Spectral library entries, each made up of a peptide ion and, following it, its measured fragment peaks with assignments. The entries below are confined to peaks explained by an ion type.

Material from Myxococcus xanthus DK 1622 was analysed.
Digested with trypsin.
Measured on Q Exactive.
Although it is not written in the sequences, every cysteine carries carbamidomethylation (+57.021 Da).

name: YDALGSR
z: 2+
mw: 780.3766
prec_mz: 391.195
moz: [60.05, 86.10, 88.04, 112.09, 136.08, 158.09, 175.12, 243.14, 251.10, 252.15, 262.15, 279.10, 309.66, 485.28, 503.29, 600.31, 618.32]
relInt: [29, 285, 29, 38, 999, 42, 247, 70, 99, 12, 42, 78, 46, 30, 175, 12, 235]
ann: ["immonium S", "immonium L/I", "immonium D", "immonium R-NH3", "immonium Y", "y1-NH3+", "y1+", "y5-H2O++", "a2+", "y5++", "y2+", "b2+", "y6++", "y5-H2O+", "y5+", "y6-H2O+", "y6+"]
How sure: probable, 85%

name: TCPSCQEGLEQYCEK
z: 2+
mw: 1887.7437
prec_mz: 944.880
moz: [130.09, 133.04, 136.08, 147.11, 157.10, 185.09, 234.09, 258.11, 258.15, 262.09, 276.15, 289.10, 327.11, 345.12, 371.19, 436.19, 473.18, 599.25, 602.22, 709.30, 710.28, 713.79, 722.30, 727.31, 765.81, 805.33, 805.83, 814.34, 838.34, 856.35, 894.36, 969.44, 1026.46, 1137.49, 1155.50, 1266.53, 1283.55, 1443.58, 1530.62, 1609.65, 1627.67]
relInt: [53, 152, 27, 119, 42, 95, 234, 46, 94, 699, 151, 115, 232, 174, 30, 386, 209, 418, 244, 37, 156, 33, 51, 298, 28, 29, 139, 818, 40, 346, 85, 119, 668, 45, 329, 175, 197, 209, 218, 43, 999]
ann: ["y1-NH3+", "immonium C(cam)", "immonium Y", "y1+", "internal PS-CO", "internal PS", "a2+", "internal QE", "y2-H2O+", "b2+", "y2+", "internal CQ", "internal CPS-H2O", "internal CPS", "internal LEQ", "y3+", "internal PSCQ", "y4+", "internal PSCQE", "y5-H2O+", "y5-NH3+", "y11-NH3++", "y11++", "y5+", "y12++", "y13-H2O++", "y13-NH3++", "y13++", "y6-H2O+", "y6+", "y14++", "y7+", "y8+", "y9-H2O+", "y9+", "y10-NH3+", "y10+", "y11+", "y12+", "y13-H2O+", "y13+"]
How sure: confident, 99%

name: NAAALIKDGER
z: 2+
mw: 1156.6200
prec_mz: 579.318
moz: [84.05, 84.08, 86.10, 87.06, 102.06, 115.09, 143.08, 158.09, 175.12, 186.09, 214.12, 229.13, 239.11, 240.10, 256.17, 257.12, 311.14, 327.20, 328.16, 361.18, 413.25, 415.74, 424.22, 441.24, 451.26, 459.18, 476.21, 486.78, 522.30, 570.80, 604.30, 717.39, 830.47, 901.51, 972.55]
relInt: [68, 263, 528, 150, 68, 42, 45, 730, 627, 999, 56, 101, 41, 202, 79, 856, 182, 55, 643, 862, 60, 60, 196, 183, 319, 50, 904, 338, 144, 190, 610, 608, 495, 544, 347]
ann: ["immonium E-H2O", "immonium K-NH3", "immonium L/I", "a1+", "immonium E", "internal AA-CO", "internal AA", "a2+", "y1+", "b2+", "internal AAA", "a3+", "b3-H2O+", "b3-NH3+", "internal AAL", "b3+", "b4-NH3+", "internal AAAL", "b4+", "y3+", "a5+", "y7++", "b5-NH3+", "b5+", "y8++", "y4-NH3+", "y4+", "y9++", "y10++", "precursor-NH3++", "y5+", "y6+", "y7+", "y8+", "y9+"]
How sure: confident, 99%

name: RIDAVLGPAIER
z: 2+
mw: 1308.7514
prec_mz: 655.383
moz: [112.09, 157.11, 158.09, 175.12, 226.12, 287.13, 385.22, 646.87, 725.43, 755.44, 893.52, 925.54, 1040.57, 1107.65, 1135.64, 1153.65]
relInt: [157, 189, 90, 999, 183, 89, 562, 693, 137, 89, 150, 537, 117, 91, 245, 121]
ann: ["immonium R-NH3", "y1-H2O+", "y1-NH3+", "y1+", "internal GPA", "y2-NH3+", "b3+", "precursor-NH3++", "b7+", "y7+", "b9+", "y9+", "y10+", "a11+", "b11+", "y11+"]
How sure: confident, 99%

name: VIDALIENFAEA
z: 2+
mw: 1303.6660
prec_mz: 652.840
moz: [90.06, 102.06, 120.08, 185.16, 201.09, 213.16, 219.10, 300.16, 328.19, 333.16, 348.15, 357.18, 373.15, 391.16, 399.22, 413.24, 462.20, 484.31, 512.31, 625.39, 754.44, 868.48, 1015.55]
relInt: [132, 200, 999, 401, 839, 201, 87, 211, 152, 62, 46, 52, 80, 64, 268, 130, 50, 57, 218, 78, 51, 73, 53]
ann: ["y1+", "immonium E", "immonium F", "a2+", "y2-H2O+", "b2+", "y2+", "internal IDA", "b3+", "internal NFA", "internal FAE", "internal IEN", "internal ENF-H2O", "internal ENF", "b4+", "internal IDAL", "internal ENFA", "a5+", "b5+", "b6+", "b7+", "b8+", "b9+"]
How sure: confident, 99%

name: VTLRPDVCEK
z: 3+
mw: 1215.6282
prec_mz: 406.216
moz: [86.10, 88.04, 102.06, 112.09, 129.10, 130.09, 133.04, 147.11, 173.13, 187.14, 197.13, 201.12, 215.14, 258.15, 270.19, 276.15, 371.24, 436.19, 452.22, 482.27, 508.76, 535.26, 559.29, 682.39, 747.34]
relInt: [929, 35, 315, 94, 999, 334, 192, 501, 316, 248, 76, 126, 137, 158, 64, 117, 74, 99, 69, 78, 459, 141, 993, 143, 142]
ann: ["immonium L/I", "immonium D", "immonium E", "immonium R-NH3", "y1-H2O+", "y1-NH3+", "immonium C(cam)", "y1+", "a2+", "internal TL-CO", "internal TL-H2O", "b2+", "internal TL", "y2-H2O+", "internal LR", "y2+", "internal TLR", "y3+", "y7++", "internal LRPD", "y8++", "y4+", "y9++", "b6+", "y6+"]
How sure: confident, 99%